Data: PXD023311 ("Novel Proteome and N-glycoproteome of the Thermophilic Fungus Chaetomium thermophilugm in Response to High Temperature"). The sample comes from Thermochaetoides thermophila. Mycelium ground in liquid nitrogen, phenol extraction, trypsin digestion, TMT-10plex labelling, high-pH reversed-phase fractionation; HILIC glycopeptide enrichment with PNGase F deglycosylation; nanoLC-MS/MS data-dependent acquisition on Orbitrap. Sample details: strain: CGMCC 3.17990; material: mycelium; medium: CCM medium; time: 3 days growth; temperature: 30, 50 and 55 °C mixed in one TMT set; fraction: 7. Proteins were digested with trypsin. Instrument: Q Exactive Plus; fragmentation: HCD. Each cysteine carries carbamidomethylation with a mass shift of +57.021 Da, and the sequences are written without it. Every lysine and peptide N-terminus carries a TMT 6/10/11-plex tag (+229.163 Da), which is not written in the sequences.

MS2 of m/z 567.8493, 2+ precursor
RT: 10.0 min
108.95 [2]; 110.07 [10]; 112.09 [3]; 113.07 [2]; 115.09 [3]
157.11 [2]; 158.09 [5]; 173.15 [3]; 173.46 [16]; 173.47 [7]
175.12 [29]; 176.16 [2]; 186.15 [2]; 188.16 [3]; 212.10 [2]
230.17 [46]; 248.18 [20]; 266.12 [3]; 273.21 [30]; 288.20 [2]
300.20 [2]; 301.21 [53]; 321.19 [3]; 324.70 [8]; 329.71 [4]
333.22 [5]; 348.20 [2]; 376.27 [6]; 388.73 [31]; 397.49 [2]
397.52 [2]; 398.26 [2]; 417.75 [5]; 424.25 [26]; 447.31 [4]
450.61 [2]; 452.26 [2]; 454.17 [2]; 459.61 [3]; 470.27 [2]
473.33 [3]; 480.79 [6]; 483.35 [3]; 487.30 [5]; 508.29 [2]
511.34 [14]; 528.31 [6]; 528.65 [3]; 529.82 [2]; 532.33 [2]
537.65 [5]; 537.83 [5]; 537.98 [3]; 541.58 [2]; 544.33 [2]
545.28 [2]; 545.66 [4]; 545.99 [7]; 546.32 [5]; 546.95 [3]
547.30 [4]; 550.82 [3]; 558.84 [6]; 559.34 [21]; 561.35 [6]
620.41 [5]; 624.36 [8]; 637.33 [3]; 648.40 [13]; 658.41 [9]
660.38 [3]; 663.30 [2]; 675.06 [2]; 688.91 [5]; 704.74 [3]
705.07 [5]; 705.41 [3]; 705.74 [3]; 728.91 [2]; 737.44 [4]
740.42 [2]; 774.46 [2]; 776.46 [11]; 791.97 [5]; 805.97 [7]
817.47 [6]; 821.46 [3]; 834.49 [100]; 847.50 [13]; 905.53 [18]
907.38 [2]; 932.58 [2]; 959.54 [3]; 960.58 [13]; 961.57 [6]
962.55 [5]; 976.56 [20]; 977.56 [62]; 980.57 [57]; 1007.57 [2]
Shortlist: {"APLHQALR": 0.99}
Molecular formula: C48[13C]4H88N15[15N]O12; Calculated monoisotopic mass: 1133.6872 Da; Cleavages seen: 7 of 7; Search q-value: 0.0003; Source protein: Uncharacterized protein (CTHT_0043610, G0S8W0); Precursor neutral mass: 1133.684 Da; Order taken from the database: none
Fragment assignments: 110.07 is immonium H; 112.09 is immonium R-NH3; 157.11 is y1-H2O; 158.09 is y1-NH3; 175.12 is y1; 230.17 is tag ion; 266.12 is internal HQ; 273.21 is a1; 288.20 is y2; 301.21 is b1; 324.70 is b4++; 348.20 is internal PLH; 388.73 is b5++; 398.26 is b2; 417.75 is y7++; 424.25 is b6++; 470.27 is y4-NH3; 480.79 is b7++; 483.35 is a3; 487.30 is y4; 511.34 is b3; 547.30 is internal PLHQA; 558.84 is precursor-H2O++; 559.34 is precursor-NH3++; 620.41 is a4; 624.36 is y5; 648.40 is b4; 660.38 is internal PLHQAL; 737.44 is y6; 776.46 is b5; 817.47 is y7-NH3; 834.49 is y7; 847.50 is b6; 932.58 is a7; 960.58 is b7